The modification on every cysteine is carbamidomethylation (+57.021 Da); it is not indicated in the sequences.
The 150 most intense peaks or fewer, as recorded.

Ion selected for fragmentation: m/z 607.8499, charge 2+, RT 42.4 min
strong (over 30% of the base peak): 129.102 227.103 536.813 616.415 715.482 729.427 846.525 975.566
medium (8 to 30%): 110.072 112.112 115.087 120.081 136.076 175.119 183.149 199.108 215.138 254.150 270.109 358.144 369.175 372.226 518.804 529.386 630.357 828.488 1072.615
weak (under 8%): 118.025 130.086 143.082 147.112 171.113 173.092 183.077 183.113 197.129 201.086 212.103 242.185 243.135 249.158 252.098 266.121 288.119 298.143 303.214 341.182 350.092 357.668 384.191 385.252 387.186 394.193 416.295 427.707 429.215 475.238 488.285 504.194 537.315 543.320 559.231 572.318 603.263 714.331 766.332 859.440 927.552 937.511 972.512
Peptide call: AAPEMVSLLKR
Confidence: 99%
Close rivals: none close
Calculated monoisotopic mass: 1213.6853 Da
Share of listed intensity explained: 58%
Protein: Glutaryl-CoA dehydrogenase, mitochondrial (GCDH, Q92947)
Species: Homo sapiens
Measured neutral mass: 1213.685 Da
Order not fixed by the main ion series: none
Fragment ions: y9²⁺ 536.813; y7 846.525; int PE 227.103; y5 616.415; y6 715.482; y8 975.566; int PE-CO 199.108; y1 175.119; int PEM 358.144; y9 1072.615; b4 369.175; a2 115.087; y4 529.386; y8²⁺ 488.285; y3 416.295; a4 341.182; b2 143.082; y9²⁺ isotope 537.315; y2 303.214; int APE 298.143; int LK 242.185

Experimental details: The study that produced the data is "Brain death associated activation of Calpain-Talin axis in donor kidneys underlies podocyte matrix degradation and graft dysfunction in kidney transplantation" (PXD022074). The biological material was derived from Homo sapiens. Recorded for this sample: run type: fraction series; material: kidney cortex biopsy, pooled; fraction: gel slice 15. The peptides come from proteins digested with trypsin. Tandem mass spectra were obtained on Q Exactive HF.